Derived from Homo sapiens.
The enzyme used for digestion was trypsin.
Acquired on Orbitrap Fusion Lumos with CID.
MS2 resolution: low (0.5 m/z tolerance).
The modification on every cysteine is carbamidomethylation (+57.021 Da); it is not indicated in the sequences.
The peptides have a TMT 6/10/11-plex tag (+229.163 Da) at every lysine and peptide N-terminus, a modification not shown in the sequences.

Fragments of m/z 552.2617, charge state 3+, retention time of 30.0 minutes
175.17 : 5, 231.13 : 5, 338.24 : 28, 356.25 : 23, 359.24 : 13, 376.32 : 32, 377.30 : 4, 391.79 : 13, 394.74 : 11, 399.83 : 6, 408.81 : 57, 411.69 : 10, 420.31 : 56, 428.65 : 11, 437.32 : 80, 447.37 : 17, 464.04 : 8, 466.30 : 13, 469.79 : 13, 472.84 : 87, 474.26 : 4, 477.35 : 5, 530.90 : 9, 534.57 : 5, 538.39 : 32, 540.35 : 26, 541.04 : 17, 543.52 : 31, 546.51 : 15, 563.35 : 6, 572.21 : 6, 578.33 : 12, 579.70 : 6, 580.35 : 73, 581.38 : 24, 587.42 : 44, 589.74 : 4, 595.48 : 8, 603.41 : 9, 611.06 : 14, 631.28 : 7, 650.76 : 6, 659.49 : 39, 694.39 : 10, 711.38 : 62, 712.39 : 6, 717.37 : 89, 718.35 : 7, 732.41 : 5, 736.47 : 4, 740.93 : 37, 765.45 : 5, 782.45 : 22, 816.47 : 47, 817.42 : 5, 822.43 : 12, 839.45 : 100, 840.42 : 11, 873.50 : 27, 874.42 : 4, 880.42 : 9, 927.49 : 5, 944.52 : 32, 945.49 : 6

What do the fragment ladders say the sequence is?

Converting the precursor at m/z 552.2617 (3+) to neutral mass gives 1653.763 Da.

We read the y series from the C-terminus, starting from water plus a proton (19.018):
y1 175.17: +156.15 = R
y2 338.24: +163.07 = Y
y3 466.30: +128.06 = Q
y4 580.35: +114.05 = N
y5 711.38: +131.03 = M
y6 782.45: +71.07 = A
y7 839.45: +57.00 = G
The gap from the last y ion to the whole peptide (MH+) is 815.32, which corresponds to an unread stretch

b series, read from the N-terminus, beginning at a proton (1.007):
b2 474.26: +473.25 = possibly D + E, or F + P, or L/I + M, or M(+15.99) + P, after taking off the terminal +229.16 (order not shown)
b3 603.41: +129.15 = E
b4 717.37: +113.96 = N
b5 816.47: +99.10 = V
b6 873.50: +57.03 = G
b7 944.52: +71.02 = A

What the steps support is {473.25}ENVGAMNQYR; they leave the rest open.

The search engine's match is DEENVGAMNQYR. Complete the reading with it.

473.25: [TMT6plex]-DE, 473.232 by calculation
Its calculated mass is 1653.762 Da, and the precursor gives 1653.763.

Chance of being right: 99%
Explained peaks:
  175.17 y1+
  338.24 y2+
  466.30 y3+
  580.35 y4+
  711.38 y5+
  356.25 y5++
  782.45 y6+
  391.79 y6++
  839.45 y7+
  420.31 y7++
  469.79 y8++
  474.26 b2+
  603.41 b3+
  717.37 b4+
  816.47 b5+
  873.50 b6+
  437.32 b6++
  944.52 b7+
  472.84 b7++
  538.39 b8++
  595.48 b9++
  659.49 b10++
  740.93 b11++
  563.35 y4-NH3+
  694.39 y5-NH3+
  765.45 y6-NH3+
  822.43 y7-NH3+
  927.49 b7-NH3+
  546.51 prec-H2O+++
  581.38 y4+ isotope
  712.39 y5+ isotope
  718.35 b4+ isotope
  817.42 b5+ isotope
  840.42 y7+ isotope
  874.42 b6+ isotope
  945.49 b7+ isotope